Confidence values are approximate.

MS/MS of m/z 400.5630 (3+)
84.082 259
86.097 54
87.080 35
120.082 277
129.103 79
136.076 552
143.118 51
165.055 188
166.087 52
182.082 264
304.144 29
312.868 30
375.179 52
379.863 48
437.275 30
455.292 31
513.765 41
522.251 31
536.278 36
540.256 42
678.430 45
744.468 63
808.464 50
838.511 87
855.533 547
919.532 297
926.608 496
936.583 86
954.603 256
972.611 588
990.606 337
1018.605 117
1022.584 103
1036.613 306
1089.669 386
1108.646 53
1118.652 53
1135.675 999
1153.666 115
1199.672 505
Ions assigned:
y1 +Y 182.082
y5 678.430
b2 +RM[Oxidation] 304.144
b3 +A 375.179
b4 +F 522.251
b7 +LRK 919.532
b8 +V 1018.605
b7-64 855.533
b8-64 954.603
a8 990.606
p 1199.672
imm K-17 84.082
imm L/I 86.097
imm F 120.082
imm Y 136.076
Rank 1: RM[Oxidation]AFLRKVY
Probability: 0.99
Not ruled out: none
PTMs: oxidation on M2 | Formula: C55H90N16O12S | Precursor error: +2.2 ppm | Matched intensity: 47% | Source protein: Protein lifeguard 4 (TMBIM4, Q9HC24) | Protein's organism: Homo sapiens | Residues whose order the peaks leave open: R1-M2, L5-K7

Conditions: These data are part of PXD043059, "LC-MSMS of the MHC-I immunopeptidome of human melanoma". The sample is from Homo sapiens. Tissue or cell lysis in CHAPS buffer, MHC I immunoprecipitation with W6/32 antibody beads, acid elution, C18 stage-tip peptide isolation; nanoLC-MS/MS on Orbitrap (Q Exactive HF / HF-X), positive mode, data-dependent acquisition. The sample: extract: MHC class I immunoprecipitated peptides. The peptides under study were measured in the absence of a protease digestion step.